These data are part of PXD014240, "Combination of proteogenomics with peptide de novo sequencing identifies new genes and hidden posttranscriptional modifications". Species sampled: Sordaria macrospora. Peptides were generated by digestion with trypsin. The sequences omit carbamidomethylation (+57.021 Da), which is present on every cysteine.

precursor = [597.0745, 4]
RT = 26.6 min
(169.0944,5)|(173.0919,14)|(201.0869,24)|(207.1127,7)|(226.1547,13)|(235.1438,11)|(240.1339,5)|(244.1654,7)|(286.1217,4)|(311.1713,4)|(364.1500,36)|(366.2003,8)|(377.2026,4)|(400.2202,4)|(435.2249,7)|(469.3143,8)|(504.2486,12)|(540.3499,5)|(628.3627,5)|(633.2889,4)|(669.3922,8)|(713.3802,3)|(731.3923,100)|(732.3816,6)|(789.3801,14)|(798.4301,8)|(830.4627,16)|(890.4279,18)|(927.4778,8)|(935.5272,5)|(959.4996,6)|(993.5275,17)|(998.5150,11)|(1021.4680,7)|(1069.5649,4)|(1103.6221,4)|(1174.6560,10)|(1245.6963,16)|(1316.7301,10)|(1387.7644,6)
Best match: KAEAPKPAAAPAAAAAAEEEAPKPK
Confidence: 99%
Alternative assignments: none close
Mods: none
Formula: C105H173N29O34
Calculated mass: 2384.2700 Da
Error: -0.5 ppm
Matched intensity: 33%
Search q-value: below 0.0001
Species: Sordaria macrospora
Measured neutral mass: 2384.269 Da
Order taken from the database: K1-A4, P5-A10, P11-A12, P22-K23, P24-K25
Assignments:
226.1547	y2-H2O
240.1339	b5-H2O 2+
244.1654	y2
311.1713	b3-H2O
400.2202	b4
469.3143	y4
540.3499	y5
669.3922	y6
798.4301	y7
927.4778	y8
935.5272	b10
993.5275	y21 2+
998.5150	y9
1069.5649	y10
1103.6221	b12
1174.6560	b13
1245.6963	b14
1316.7301	b15
1387.7644	b16
Probably co-isolated: ATMTGVEPEMK, charge 2, m/z 597.28; its peaks: b2 173.0919, y4 504.2486, y5 633.2889, y7 789.3801, y8 890.4279, y9 1021.4680